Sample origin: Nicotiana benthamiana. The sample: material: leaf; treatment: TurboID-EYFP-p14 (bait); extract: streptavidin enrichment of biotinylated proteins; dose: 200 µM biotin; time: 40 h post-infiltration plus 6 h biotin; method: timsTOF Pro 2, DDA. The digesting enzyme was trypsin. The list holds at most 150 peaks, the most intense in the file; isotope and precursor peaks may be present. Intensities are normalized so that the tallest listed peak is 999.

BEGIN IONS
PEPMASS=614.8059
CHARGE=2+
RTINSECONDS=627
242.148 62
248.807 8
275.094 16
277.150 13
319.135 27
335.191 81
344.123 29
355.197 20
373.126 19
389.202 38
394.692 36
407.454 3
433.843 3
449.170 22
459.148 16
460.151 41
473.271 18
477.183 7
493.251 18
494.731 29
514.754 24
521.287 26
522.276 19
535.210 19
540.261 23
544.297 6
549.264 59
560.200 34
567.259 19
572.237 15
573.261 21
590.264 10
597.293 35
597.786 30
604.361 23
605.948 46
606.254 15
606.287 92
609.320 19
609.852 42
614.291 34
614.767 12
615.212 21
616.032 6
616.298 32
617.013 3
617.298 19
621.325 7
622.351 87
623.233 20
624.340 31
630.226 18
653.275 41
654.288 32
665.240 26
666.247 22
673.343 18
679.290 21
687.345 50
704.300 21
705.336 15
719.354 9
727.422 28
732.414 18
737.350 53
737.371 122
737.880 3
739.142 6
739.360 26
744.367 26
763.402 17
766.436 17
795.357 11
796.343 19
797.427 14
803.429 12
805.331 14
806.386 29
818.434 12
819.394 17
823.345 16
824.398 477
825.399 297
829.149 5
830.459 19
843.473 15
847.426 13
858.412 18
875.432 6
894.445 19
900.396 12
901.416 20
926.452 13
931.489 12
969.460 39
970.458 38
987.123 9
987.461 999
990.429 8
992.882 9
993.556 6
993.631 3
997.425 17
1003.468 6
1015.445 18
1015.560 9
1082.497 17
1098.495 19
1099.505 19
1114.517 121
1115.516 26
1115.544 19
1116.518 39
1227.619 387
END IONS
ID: LQYSDTSVSTK
P(correct): 0.99
Elemental formula: C52H85N13O21; Theoretical neutral mass: 1227.5983 Da; Precursor mass error: -0.9 ppm; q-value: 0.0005; Residues whose order the peaks leave open: L1-Q2, S9-T10
Peak identities:
b2	242.148
y3	335.191
y5	521.287
y10-H2O²⁺	549.264
precursor-NH3²⁺	606.287
y6	622.351
y7-H2O	719.354
y7	737.371
b7	795.357
y8-H2O	806.386
y8	824.398
y8 M+1	825.399
y9-H2O	969.460
y9-H2O M+1	970.458
y9	987.461
b10	1082.497
y10-NH3	1098.495
y10-NH3 M+1	1099.505